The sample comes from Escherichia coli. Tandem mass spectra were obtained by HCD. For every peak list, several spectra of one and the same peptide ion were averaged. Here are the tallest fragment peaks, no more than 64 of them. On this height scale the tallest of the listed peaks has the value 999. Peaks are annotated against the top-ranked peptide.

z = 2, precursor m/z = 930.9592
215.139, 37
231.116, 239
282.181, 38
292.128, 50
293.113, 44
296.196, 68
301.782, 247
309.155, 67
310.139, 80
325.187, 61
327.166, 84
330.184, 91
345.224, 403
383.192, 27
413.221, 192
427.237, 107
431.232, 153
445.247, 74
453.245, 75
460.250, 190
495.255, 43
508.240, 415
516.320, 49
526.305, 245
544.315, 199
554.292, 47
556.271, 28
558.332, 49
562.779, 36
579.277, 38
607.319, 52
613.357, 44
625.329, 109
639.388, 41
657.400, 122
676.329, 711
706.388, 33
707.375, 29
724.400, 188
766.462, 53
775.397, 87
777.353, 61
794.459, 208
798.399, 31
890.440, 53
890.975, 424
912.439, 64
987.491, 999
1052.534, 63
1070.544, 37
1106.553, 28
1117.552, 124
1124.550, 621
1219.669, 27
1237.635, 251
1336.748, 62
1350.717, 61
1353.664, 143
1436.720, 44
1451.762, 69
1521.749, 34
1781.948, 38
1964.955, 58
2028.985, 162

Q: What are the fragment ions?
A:
  345.224 y3
  460.250 y4
  777.353 y7
  890.440 y8
  987.491 y9
  1124.550 y10
  562.779 y10^2
  1237.635 y11
  1350.717 y12
  231.116 b2
  330.184 b3
  413.221 b4-98
  526.305 b5-98
  639.388 b6-98
  282.181 int(PIA)

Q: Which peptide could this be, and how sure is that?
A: MVVT(ph)LIHPIAMDDGLR, very strong

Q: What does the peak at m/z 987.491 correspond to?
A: The peak at m/z 987.491 is assigned to y9, which represents the last 9 residues (PIAMDDGLR), charge 1+.

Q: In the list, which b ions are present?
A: b2 and b3.

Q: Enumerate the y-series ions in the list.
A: y3, y4, y7, y8, y9, y10, y11 and y12.

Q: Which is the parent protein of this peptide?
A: Elongation factor Tu 2 (tufB, P0CE48), residues 359 to 374 (other genes whose proteins hold it: 1).